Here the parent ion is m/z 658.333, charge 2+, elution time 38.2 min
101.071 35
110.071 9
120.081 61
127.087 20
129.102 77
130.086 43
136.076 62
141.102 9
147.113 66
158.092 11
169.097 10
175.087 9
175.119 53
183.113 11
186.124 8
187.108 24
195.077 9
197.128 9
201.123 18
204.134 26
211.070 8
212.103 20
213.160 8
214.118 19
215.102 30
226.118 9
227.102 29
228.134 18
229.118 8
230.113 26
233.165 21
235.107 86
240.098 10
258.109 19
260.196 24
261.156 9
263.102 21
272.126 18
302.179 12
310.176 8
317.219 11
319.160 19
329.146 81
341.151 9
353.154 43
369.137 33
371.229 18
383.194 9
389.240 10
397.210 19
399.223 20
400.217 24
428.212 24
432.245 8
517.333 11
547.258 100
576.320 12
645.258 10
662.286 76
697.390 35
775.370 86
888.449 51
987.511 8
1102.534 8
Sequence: GGVDVILN(deam)GNSNR
How sure: 98%
Modified residues: deamidation on N8 | Theoretical neutral mass: 1314.6528 Da | From protein: Uncharacterized protein (PTTT1_LOCUS32994, A0A8J9SQQ6) | Organism: Phaeodactylum tricornutum | Order not shown by the fragments: G1-V3, G9-N12
Fragment assignments: {"y(5)": 547.258, "y(7)": 775.370, "b(4)": 329.146, "y(6)": 662.286, "y(1)": 175.119, "y(8)": 888.449, "a(5)": 400.217, "b(5)": 428.212, "ILN(deam)G internal": 399.223, "b(3)": 214.118, "GVD internal": 272.126, "y(1)-NH3": 158.092, "y(6)-NH3": 645.258, "y(9)": 987.511, "y(10)": 1102.534, "a(3)": 186.124}

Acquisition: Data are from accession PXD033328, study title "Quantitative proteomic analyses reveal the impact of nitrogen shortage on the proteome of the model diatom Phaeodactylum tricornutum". The sample derives from Phaeodactylum tricornutum. Sample conditions: strain: Pt1 CCMP2561; material: cells; time: 7 days. Protein digestion was performed with trypsin. Fragment spectra were generated by HCD and measured on Q Exactive HF.